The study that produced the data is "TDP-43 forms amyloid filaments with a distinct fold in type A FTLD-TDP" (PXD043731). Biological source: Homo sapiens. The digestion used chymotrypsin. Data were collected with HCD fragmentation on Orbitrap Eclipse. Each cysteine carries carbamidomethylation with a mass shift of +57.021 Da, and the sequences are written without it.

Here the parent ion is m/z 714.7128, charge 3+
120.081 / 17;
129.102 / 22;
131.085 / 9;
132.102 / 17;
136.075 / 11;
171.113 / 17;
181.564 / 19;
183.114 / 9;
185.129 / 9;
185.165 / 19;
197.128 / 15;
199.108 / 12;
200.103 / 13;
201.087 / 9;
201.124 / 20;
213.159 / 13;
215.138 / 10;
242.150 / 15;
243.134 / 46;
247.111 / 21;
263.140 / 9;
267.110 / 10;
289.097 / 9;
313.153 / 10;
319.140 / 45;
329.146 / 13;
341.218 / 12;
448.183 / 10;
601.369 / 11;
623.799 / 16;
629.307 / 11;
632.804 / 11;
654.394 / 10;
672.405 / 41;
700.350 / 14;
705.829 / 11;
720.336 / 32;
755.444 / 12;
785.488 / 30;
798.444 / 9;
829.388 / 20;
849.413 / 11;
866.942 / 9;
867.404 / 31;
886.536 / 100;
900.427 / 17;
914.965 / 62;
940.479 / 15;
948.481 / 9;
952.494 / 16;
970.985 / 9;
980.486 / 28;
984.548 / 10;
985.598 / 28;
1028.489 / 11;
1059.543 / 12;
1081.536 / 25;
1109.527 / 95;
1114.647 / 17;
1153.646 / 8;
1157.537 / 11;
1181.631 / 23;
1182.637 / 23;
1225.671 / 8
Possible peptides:
1) VIQCQAEAQEVTIARAIEL [secure, 99%]
Theoretical neutral mass: 2141.1151 Da | Intensity explained: 36% | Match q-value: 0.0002 | Observed mass: 2141.117 Da
Assigned peaks: 886.536 y8; 243.134 y2-H2O; 672.405 y6; 785.488 y7; 985.598 y9; 829.388 b7; 185.165 a2; 900.427 b8; 132.102 y1; 1114.647 y10; 700.350 b6; 329.146 int. QAE; 213.159 b2; 341.218 b3; 1028.489 b9; 1157.537 b10; 601.369 y5; 629.307 b5; 654.394 y6-H2O; 1225.671 y11-NH3